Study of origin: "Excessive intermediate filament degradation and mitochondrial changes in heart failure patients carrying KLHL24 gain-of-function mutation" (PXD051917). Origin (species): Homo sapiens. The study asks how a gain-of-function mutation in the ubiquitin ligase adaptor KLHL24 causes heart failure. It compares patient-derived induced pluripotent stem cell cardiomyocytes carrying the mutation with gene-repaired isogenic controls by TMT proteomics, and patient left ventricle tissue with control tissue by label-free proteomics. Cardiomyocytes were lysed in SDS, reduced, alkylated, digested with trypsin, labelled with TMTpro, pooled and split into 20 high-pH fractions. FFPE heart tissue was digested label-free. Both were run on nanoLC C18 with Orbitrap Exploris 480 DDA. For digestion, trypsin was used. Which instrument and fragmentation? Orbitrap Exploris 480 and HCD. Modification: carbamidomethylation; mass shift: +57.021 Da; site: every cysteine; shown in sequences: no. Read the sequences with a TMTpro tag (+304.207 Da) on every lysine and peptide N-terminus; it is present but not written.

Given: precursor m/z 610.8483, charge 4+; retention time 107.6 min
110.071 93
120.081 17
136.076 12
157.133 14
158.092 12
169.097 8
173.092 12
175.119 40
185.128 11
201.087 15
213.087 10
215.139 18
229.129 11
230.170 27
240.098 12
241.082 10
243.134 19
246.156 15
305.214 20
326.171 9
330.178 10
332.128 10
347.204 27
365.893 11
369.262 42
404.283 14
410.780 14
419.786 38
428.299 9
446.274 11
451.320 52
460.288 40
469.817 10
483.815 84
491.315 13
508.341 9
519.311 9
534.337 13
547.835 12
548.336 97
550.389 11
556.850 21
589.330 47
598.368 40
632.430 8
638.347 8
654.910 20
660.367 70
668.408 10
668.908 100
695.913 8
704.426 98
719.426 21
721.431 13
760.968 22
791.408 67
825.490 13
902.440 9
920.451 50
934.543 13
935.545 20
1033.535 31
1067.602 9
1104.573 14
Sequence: KTQEQLALEMAELTAR, high
Chemical formula: C93[13C]14H184N24[15N]4O33S; Precursor mass error: -0.5 ppm; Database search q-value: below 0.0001; Protein match: Moesin (MSN, P26038); Location: 412-427; Stretches of unproven order: Q5-L6
Assignments:
110.071 93 unassigned
120.081 17 unassigned
136.076 12 unassigned
157.133 14 internal LA-CO
158.092 12 y1-NH3
169.097 8 unassigned
173.092 12 internal TA
175.119 40 y1
185.128 11 internal LA
201.087 15 internal AE
213.087 10 unassigned
215.139 18 internal LT
229.129 11 y2-NH3
230.170 27 unassigned
240.098 12 unassigned
241.082 10 unassigned
243.134 19 internal LE
246.156 15 y2
305.214 20 whole tag
326.171 9 unassigned
330.178 10 y3-NH3
332.128 10 internal EMA
347.204 27 y3
365.893 11 unassigned
369.262 42 b1 2+
404.283 14 unassigned
410.780 14 b2-H2O 2+
419.786 38 b2 2+
428.299 9 unassigned
446.274 11 unassigned
451.320 52 unassigned
460.288 40 y4
469.817 10 unassigned
483.815 84 b3 2+
491.315 13 unassigned
508.341 9 unassigned
519.311 9 unassigned
534.337 13 unassigned
547.835 12 unassigned
548.336 97 b4 2+
550.389 11 unassigned
556.850 21 unassigned
589.330 47 y5
598.368 40 unassigned
632.430 8 unassigned
638.347 8 unassigned
654.910 20 unassigned
660.367 70 y6
668.408 10 unassigned
668.908 100 b6 2+
695.913 8 b7-NH3 2+
704.426 98 b7 2+
719.426 21 unassigned
721.431 13 unassigned
760.968 22 b8 2+
791.408 67 y7
825.490 13 b9 2+
902.440 9 y8-H2O
920.451 50 y8
934.543 13 unassigned
935.545 20 unassigned
1033.535 31 y9
1067.602 9 unassigned
1104.573 14 y10